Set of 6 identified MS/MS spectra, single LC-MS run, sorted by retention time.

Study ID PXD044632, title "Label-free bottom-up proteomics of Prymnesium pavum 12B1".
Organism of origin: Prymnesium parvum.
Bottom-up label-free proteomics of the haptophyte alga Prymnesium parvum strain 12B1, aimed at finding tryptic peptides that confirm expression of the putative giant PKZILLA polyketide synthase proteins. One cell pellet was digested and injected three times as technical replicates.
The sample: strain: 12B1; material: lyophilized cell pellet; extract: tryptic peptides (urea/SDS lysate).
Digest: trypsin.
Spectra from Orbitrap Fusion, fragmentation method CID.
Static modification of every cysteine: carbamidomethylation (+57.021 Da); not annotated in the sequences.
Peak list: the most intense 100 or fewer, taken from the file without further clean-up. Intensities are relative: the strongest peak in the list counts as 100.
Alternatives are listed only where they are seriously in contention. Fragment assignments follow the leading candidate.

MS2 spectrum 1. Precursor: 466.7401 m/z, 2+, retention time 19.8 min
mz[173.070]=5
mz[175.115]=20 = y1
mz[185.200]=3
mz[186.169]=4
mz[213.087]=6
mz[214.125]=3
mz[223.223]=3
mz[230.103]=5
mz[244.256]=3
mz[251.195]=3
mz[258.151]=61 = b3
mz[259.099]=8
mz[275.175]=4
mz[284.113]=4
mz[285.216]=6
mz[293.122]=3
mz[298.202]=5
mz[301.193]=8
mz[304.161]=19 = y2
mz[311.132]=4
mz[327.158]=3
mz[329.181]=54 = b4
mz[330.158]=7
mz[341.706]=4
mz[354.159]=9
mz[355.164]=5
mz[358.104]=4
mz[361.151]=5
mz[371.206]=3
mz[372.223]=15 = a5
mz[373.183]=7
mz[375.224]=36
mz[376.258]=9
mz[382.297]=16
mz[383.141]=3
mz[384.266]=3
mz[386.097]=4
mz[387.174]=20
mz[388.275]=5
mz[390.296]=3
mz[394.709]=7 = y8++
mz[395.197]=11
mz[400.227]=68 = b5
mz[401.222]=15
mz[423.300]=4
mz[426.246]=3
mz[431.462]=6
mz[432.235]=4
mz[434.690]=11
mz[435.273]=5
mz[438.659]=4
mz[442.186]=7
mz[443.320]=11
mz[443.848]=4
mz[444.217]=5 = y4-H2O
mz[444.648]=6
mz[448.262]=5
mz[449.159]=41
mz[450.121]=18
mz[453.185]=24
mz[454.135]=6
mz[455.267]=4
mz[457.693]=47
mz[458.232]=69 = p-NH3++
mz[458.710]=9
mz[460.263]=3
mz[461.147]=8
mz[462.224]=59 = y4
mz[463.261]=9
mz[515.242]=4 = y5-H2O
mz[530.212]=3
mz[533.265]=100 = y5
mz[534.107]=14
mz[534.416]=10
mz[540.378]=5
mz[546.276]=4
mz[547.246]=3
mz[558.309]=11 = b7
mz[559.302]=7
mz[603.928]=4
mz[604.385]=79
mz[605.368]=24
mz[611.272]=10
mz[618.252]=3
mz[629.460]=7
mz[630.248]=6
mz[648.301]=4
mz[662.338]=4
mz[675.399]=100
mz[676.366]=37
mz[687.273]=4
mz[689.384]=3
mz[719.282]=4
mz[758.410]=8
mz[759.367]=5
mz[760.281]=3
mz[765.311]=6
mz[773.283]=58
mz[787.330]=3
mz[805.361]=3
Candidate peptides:
  SGIAAASAER: very high
Molecular formula: C37H65N13O15
Share of listed intensity explained: 35%

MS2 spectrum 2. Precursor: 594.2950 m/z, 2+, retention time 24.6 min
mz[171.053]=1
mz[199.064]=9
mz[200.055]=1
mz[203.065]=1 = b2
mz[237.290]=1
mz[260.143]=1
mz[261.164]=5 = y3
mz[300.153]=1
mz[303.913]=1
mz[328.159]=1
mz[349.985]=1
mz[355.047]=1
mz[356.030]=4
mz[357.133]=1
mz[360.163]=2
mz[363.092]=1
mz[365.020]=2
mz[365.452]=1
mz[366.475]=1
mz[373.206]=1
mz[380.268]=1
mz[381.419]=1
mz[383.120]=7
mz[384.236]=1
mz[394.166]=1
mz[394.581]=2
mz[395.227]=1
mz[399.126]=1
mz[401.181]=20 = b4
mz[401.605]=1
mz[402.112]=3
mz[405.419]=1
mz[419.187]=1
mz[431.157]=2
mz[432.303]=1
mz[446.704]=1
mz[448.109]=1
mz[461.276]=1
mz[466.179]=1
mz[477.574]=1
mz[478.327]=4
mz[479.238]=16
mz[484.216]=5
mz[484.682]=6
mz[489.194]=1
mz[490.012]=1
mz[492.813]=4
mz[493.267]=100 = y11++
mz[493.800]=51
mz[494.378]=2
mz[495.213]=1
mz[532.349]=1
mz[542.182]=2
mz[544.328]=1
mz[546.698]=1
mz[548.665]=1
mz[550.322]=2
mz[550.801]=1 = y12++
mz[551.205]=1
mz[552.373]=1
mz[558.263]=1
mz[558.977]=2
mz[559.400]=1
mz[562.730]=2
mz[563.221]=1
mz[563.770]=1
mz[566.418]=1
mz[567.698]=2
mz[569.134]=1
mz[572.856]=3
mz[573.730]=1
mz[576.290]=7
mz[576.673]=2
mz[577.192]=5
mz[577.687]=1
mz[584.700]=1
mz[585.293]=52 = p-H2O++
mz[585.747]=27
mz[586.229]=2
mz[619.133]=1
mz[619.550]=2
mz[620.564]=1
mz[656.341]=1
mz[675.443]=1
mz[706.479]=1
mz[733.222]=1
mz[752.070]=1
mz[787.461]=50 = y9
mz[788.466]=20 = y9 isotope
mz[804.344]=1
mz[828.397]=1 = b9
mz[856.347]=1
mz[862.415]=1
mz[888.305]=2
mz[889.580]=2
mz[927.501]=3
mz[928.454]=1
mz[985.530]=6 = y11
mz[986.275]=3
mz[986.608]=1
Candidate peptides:
  SDPTPASTAVGGK: high
Molecular formula: C49H82N14O20
Share of listed intensity explained: 51%

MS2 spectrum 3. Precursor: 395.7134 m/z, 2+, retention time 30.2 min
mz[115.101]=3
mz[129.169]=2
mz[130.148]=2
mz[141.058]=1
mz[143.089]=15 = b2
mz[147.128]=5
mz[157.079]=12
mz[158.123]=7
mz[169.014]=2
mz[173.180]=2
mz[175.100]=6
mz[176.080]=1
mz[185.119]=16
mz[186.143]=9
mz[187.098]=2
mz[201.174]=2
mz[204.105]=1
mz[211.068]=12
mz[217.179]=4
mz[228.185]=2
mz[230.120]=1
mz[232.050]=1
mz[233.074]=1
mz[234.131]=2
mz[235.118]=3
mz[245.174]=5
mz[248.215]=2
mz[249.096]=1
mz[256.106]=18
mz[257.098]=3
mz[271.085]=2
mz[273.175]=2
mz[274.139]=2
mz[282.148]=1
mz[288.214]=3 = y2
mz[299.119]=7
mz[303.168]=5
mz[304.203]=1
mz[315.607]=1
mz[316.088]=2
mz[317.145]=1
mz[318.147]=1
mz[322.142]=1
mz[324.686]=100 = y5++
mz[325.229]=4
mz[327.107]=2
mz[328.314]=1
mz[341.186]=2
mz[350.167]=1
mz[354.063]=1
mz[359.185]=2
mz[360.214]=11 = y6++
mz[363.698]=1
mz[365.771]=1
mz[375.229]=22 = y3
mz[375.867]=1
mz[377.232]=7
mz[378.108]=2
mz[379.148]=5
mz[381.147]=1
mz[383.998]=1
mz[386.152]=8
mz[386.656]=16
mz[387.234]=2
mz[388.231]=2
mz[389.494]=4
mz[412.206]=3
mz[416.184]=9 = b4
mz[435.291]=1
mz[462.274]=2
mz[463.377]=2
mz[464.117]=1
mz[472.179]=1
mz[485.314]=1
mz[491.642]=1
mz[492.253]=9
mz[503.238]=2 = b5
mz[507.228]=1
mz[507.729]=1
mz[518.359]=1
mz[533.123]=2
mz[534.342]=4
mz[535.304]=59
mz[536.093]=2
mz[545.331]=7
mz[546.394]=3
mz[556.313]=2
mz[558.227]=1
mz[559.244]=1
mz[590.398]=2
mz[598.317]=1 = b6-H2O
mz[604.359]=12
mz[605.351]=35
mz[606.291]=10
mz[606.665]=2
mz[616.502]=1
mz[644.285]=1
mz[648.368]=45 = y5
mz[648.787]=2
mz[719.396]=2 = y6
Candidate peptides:
  AALCSIR: high
Molecular formula: C32H59N11O10S
Share of listed intensity explained: 35%

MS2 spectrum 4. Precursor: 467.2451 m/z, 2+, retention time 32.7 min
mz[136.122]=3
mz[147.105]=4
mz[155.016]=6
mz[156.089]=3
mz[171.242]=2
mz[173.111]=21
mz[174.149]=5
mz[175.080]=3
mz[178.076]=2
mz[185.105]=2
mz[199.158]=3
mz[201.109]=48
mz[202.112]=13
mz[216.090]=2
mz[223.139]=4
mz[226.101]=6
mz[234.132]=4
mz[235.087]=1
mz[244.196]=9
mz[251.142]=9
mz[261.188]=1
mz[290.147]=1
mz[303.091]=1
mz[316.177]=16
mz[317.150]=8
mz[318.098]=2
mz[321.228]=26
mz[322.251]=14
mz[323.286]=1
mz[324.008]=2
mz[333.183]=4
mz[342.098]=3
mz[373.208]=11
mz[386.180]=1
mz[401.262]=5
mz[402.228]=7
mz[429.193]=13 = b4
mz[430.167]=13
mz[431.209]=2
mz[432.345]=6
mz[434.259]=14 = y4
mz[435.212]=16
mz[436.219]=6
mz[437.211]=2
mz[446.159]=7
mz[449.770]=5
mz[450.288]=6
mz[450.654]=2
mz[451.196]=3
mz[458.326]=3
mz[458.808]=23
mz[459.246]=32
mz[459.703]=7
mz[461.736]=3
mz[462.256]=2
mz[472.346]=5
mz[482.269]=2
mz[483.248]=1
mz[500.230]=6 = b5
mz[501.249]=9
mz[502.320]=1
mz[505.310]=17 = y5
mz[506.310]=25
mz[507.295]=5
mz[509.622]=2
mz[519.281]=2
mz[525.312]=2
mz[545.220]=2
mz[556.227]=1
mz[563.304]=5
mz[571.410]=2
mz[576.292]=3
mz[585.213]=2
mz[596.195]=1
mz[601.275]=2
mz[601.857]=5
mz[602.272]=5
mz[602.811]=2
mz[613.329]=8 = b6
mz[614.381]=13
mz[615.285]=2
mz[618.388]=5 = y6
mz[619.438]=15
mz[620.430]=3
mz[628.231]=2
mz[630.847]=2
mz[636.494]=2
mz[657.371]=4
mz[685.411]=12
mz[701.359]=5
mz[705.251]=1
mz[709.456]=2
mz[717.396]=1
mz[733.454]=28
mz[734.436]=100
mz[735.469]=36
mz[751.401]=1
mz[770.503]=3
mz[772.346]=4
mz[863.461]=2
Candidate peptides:
  AEDLALSSK: high
Molecular formula: C39H68N10O16
Share of listed intensity explained: 8%

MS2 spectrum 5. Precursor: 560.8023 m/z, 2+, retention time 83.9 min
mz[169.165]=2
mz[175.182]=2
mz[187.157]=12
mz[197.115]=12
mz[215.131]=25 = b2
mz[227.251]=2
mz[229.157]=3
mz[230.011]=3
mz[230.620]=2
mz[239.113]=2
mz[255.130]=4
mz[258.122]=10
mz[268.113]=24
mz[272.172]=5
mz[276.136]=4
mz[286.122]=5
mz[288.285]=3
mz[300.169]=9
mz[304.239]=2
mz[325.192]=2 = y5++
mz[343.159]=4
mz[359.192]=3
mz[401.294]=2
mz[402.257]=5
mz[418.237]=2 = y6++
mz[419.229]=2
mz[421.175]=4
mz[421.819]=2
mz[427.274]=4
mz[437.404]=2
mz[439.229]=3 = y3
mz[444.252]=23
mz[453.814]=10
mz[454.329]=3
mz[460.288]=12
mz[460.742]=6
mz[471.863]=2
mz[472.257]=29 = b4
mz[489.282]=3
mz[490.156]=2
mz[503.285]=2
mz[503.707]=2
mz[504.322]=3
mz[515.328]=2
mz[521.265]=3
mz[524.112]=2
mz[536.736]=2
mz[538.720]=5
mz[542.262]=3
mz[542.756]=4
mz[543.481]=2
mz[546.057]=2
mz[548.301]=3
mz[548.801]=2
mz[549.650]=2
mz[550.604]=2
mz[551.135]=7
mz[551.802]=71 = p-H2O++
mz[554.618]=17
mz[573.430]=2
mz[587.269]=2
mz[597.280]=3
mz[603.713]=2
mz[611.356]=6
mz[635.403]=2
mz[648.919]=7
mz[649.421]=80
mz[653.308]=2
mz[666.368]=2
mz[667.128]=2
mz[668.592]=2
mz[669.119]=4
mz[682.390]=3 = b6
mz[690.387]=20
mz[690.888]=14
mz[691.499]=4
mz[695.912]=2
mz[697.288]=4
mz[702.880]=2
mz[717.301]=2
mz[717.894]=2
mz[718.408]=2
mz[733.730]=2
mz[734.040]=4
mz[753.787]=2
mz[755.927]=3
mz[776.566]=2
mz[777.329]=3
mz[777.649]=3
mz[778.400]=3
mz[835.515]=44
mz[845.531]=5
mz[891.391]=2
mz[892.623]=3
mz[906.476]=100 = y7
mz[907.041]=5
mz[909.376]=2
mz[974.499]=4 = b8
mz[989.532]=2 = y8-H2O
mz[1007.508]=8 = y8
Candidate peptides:
  LTAWPLYEK: very high
Molecular formula: C55H81N11O14
Share of listed intensity explained: 33%

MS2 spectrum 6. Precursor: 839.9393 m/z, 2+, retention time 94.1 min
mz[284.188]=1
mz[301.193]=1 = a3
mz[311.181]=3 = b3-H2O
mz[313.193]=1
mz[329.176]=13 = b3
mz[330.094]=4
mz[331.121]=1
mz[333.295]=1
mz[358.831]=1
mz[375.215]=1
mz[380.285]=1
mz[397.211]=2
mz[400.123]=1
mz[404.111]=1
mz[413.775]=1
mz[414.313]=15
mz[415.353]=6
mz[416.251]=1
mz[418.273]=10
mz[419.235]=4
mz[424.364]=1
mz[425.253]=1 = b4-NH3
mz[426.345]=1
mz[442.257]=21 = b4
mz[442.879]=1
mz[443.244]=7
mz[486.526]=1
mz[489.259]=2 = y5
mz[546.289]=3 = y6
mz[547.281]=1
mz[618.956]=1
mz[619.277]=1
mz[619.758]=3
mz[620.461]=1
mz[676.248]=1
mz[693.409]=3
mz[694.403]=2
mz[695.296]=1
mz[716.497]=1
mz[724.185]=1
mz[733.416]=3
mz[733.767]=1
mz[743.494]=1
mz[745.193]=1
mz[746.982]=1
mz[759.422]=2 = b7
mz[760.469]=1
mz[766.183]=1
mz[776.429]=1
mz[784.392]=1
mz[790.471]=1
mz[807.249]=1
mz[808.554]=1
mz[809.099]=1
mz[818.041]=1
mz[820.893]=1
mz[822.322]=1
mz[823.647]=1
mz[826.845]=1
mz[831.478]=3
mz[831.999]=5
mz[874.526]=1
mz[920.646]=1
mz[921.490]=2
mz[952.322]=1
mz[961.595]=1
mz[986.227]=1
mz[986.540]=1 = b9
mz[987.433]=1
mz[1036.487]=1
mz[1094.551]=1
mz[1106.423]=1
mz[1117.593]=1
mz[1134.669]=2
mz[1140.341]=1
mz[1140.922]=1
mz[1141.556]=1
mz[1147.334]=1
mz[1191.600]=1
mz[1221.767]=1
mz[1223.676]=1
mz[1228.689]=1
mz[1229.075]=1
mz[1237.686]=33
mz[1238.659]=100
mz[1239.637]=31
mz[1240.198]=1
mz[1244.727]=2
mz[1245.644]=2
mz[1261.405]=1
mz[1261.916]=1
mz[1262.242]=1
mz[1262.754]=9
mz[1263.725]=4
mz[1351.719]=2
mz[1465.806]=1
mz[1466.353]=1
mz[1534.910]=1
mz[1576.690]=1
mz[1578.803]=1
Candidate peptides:
  ITNIPGYNLFGAPSSK: high
Molecular formula: C77H119N19O23
Share of listed intensity explained: 13%